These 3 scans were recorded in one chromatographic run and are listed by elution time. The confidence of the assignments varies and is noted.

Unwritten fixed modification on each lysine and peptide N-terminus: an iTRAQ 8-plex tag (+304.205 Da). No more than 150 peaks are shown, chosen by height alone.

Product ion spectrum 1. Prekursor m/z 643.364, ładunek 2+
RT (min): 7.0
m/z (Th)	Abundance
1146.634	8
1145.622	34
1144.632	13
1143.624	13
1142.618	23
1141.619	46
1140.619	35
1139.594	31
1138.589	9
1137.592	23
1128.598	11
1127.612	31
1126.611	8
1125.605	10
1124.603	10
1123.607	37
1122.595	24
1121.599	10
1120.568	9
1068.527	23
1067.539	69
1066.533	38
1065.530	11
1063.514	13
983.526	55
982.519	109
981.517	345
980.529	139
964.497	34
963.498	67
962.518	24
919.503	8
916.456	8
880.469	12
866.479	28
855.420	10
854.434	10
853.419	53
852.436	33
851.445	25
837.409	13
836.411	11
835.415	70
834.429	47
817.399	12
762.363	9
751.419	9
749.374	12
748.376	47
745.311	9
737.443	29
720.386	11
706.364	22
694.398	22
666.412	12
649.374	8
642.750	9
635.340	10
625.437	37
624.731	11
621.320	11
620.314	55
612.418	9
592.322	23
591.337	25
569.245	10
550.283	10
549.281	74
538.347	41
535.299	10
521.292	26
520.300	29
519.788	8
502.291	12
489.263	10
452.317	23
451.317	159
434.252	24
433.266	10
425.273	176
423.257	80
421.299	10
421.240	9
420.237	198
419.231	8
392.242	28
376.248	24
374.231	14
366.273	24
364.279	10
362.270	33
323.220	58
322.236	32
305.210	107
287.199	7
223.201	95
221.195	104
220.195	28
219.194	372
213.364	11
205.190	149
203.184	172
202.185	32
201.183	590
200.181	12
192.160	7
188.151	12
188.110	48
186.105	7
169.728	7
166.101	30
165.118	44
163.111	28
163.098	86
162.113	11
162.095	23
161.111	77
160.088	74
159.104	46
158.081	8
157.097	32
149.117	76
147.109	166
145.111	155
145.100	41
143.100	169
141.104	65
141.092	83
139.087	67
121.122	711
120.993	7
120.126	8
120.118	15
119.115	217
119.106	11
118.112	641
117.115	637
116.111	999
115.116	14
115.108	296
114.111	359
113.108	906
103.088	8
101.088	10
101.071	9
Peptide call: AGSGEEK
Confidence: 25%
Could also be: none found
Identified fragments: tag reporter at 116.111, tag reporter at 113.108, tag reporter at 121.122, tag reporter at 118.112, tag reporter at 117.115, tag reporter at 114.111, tag reporter at 115.108, tag reporter at 119.115, y1 at 451.317, whole tag at 305.210, b6 at 835.415, b3 at 520.300, b1 at 376.248, y1 isotope at 452.317, b5 at 706.364, tag reporter at 120.118, tag reporter at 115.116, b6-H2O at 817.399, b3-H2O at 502.291, tag reporter at 119.106, b6 isotope at 836.411, b2 at 433.266

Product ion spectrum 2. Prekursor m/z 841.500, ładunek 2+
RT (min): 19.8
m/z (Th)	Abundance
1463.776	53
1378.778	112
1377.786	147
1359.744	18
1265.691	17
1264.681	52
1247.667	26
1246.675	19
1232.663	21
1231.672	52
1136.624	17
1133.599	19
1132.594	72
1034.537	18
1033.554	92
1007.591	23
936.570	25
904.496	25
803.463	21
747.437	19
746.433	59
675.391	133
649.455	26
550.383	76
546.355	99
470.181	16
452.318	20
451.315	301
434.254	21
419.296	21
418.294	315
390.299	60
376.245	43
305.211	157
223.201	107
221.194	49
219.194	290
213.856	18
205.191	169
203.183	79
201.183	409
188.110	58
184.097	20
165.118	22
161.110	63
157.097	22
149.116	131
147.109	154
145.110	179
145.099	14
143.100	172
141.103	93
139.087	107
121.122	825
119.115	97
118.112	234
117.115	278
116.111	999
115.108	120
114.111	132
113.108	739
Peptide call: LQETIDNLK
Confidence: 60%
Could also be: none found
Identified fragments: tag reporter at 116.111, tag reporter at 121.122, tag reporter at 113.108, b1 at 418.294, y1 at 451.315, tag reporter at 117.115, tag reporter at 118.112, whole tag at 305.211, b3 at 675.391, tag reporter at 114.111, tag reporter at 115.108, b2 at 546.355, tag reporter at 119.115, a1 at 390.299, b8 at 1231.672, y8 at 1264.681, y8-NH3 at 1247.667, y6 at 1007.591, b1 isotope at 419.296, y1 isotope at 452.318, y8-H2O at 1246.675, y8 isotope at 1265.691, y7 at 1136.624

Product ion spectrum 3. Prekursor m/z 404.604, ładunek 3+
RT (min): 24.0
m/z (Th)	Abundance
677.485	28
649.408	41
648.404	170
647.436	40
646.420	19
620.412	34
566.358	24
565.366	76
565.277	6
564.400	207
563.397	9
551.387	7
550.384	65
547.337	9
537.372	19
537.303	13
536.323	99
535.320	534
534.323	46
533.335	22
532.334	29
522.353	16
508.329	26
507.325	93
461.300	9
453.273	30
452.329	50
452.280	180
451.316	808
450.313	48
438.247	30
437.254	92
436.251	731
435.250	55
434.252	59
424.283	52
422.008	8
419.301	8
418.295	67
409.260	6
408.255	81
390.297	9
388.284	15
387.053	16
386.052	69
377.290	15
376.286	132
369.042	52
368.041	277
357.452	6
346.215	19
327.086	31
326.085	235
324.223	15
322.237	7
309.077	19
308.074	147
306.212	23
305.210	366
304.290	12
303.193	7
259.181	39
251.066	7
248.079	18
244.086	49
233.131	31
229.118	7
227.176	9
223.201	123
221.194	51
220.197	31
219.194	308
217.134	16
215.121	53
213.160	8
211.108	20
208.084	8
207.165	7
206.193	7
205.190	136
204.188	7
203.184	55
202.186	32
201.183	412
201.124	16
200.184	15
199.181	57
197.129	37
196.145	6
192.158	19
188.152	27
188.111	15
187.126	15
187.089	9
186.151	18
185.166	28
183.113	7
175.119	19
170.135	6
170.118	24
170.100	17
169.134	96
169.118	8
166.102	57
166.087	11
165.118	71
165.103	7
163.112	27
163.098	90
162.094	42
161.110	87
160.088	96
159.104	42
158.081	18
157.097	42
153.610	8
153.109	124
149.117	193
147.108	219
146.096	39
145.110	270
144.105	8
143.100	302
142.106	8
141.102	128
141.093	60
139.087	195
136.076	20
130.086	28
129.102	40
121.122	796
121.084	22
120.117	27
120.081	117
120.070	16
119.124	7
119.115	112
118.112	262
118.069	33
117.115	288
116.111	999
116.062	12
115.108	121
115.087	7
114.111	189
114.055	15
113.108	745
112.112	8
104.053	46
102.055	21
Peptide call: not identified

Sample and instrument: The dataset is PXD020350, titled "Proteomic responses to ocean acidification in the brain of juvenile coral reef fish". Taxon: Acanthochromis polyacanthus. Protease for the digest: trypsin. Source instrument: Q Exactive HF.